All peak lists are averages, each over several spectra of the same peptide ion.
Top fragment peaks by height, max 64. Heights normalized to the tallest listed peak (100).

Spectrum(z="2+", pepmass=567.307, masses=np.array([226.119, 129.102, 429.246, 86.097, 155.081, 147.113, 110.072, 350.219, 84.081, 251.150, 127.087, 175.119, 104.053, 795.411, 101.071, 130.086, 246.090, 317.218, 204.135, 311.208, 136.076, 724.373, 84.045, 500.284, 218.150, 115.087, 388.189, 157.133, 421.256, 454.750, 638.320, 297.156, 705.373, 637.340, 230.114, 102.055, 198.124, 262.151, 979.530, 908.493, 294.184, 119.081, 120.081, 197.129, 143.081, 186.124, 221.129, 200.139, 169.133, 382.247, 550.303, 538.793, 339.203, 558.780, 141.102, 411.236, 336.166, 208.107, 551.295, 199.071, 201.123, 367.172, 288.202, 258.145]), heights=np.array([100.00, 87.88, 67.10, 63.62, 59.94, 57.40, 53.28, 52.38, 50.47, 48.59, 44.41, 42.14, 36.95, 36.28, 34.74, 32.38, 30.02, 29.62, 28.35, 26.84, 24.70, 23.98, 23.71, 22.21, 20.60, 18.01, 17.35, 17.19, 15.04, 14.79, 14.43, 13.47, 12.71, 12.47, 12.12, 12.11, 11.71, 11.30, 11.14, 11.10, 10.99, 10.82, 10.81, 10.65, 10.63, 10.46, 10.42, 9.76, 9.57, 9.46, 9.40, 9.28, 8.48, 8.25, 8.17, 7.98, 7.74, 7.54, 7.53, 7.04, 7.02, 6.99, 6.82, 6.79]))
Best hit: GPALASHAPQGK (0.99)
Molecular formula: C49H80N16O15
Share of listed intensity explained: 63%
Bonds covered: 10 of 11
Protein match: Phosphoribosylformylglycinamidine synthase (purL, P15254)
Species: Escherichia coli
Peak assignments: 147.113 is y(1), 204.135 is y(2), 429.246 is y(4), 500.284 is y(5), 637.340 is y(6), 724.373 is y(7), 795.411 is y(8), 908.493 is y(9), 454.750 is y(9)^2, 979.530 is y(10), 538.793 is y(11)^2, 155.081 is b(2), 226.119 is b(3), 339.203 is b(4), 705.373 is b(8), 129.102 is y(1)-H2O, 130.086 is y(1)-NH3, 186.124 is y(2)-H2O, 411.236 is y(4)-H2O, 208.107 is b(3)-H2O, 127.087 is a(2), 198.124 is a(3), 311.208 is a(4), 297.156 is internal APQ, 367.172 is internal ASHA, 84.045 is imm(Q-NH3), 84.081 is imm(K-NH3), 86.097 is imm(L/I), 101.071 is imm(Q), 110.072 is imm(H)

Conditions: The sample was taken from Escherichia coli. For these spectra the fragmentation method was HCD.